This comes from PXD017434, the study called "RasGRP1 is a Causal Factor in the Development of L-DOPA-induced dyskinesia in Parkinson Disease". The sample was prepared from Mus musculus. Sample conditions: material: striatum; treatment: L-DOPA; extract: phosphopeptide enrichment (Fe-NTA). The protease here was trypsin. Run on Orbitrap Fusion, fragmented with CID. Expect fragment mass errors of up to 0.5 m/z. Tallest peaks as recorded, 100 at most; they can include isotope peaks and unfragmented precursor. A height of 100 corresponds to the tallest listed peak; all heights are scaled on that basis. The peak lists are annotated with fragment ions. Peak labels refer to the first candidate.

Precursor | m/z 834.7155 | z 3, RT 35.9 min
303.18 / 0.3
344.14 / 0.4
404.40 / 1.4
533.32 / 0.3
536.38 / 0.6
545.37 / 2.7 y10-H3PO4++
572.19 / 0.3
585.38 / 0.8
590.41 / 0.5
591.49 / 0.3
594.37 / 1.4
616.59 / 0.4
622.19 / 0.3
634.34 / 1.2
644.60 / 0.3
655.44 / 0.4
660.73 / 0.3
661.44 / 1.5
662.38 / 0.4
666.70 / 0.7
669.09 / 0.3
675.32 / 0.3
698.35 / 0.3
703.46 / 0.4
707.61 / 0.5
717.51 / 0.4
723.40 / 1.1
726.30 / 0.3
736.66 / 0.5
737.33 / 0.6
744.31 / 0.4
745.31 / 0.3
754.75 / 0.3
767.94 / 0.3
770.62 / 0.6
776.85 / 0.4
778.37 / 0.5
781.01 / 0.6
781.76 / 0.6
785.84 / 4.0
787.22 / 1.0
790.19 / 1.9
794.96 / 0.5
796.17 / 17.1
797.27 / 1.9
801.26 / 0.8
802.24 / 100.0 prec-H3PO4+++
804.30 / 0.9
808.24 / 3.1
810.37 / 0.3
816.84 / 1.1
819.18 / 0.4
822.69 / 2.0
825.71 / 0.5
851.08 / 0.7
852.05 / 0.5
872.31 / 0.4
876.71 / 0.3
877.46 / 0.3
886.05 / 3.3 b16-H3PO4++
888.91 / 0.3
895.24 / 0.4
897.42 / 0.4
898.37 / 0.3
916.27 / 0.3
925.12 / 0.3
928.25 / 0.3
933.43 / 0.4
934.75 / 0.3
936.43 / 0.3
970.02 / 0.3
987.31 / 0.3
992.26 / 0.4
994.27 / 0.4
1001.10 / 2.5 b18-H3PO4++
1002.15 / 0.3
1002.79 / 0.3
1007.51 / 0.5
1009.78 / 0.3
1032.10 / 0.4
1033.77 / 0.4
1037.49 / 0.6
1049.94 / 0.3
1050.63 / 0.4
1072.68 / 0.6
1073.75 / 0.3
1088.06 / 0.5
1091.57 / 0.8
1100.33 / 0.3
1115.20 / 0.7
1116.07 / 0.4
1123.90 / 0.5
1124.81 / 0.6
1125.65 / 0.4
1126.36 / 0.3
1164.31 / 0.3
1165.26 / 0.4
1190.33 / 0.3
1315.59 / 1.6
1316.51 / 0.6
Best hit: (+229.16)-TSATAPAGGEQDRTES(+79.97)TETGAR [30%]; alternatively (+229.16)-TSATAPAGGEQDRT(+79.97)ESTETGAR [25%]
Measured neutral mass: 2501.125 Da